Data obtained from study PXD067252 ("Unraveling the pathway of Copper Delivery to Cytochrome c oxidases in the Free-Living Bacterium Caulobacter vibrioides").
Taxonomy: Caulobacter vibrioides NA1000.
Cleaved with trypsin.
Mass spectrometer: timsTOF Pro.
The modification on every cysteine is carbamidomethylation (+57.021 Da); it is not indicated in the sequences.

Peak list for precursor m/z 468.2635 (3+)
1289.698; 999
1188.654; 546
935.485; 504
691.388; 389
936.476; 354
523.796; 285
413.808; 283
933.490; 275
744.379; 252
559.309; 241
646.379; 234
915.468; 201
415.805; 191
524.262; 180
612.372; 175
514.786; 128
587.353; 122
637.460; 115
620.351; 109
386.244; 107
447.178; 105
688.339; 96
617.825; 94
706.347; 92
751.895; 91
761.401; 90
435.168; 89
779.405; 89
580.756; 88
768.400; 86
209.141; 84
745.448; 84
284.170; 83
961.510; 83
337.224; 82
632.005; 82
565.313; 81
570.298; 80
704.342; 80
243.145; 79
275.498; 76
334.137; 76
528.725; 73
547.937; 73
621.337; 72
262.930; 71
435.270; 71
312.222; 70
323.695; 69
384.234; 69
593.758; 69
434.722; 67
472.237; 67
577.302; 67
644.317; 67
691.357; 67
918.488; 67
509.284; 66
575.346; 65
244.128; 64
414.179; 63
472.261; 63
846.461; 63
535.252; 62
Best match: ITAALATDAFRPR
Conf.: secure, 99%
Lower-ranked matches: none in contention
Formula: C62H103N19O18; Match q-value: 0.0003; Protein's organism: Caulobacter vibrioides
Peak labels: [(575.35, "y4"), (646.38, "y5"), (323.70, "y5^2"), (761.40, "y6"), (933.49, "y8"), (523.80, "y9^2"), (559.31, "y10^2"), (1188.65, "y11"), (1289.70, "y12"), (744.38, "y6-17"), (915.47, "y8-18"), (514.79, "y9-18^2"), (244.13, "TAA internal")]